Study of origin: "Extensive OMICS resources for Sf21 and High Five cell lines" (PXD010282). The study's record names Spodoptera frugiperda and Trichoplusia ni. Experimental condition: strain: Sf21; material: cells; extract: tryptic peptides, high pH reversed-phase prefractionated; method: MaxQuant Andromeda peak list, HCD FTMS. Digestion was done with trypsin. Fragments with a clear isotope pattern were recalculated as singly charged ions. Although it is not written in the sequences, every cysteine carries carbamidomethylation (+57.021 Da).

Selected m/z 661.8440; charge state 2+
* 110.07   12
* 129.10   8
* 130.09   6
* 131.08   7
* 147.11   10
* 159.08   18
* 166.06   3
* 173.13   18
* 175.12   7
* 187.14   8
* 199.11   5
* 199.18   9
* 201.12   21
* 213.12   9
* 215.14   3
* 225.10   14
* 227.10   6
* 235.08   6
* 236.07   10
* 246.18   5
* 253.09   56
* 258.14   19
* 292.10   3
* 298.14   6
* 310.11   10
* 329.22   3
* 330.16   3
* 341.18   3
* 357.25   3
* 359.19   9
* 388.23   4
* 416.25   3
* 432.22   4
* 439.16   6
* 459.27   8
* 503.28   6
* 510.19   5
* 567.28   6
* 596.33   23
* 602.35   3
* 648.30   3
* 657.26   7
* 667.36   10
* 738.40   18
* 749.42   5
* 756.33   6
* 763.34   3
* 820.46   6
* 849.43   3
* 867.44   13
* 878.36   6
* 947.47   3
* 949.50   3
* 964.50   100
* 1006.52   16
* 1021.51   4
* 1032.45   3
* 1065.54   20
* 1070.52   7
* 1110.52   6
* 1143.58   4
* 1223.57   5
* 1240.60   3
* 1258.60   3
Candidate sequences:
#1 SAVTPEAAHAAAAR | 99%
Modifications: none
Monoisotopic mass: 1321.6739 Da
Observed mass: 1321.673 Da
Peptide ends: one end was not made by the enzyme
Assignments:
175.12: y1
388.23: y4
459.27: y5
596.33: y6
667.36: y7
738.40: y8
867.44: y9
964.50: y10
1065.54: y11
159.08: b2
258.14: b3
359.19: b4
849.43: y9-H2O
947.47: y10-NH3
341.18: b4-H2O
567.28: b6-H2O
131.08: a2
173.13: int. VT-CO
199.11: int. TP
201.12: int. VT
227.10: int. PE
298.14: int. PEA
110.07: imm(H)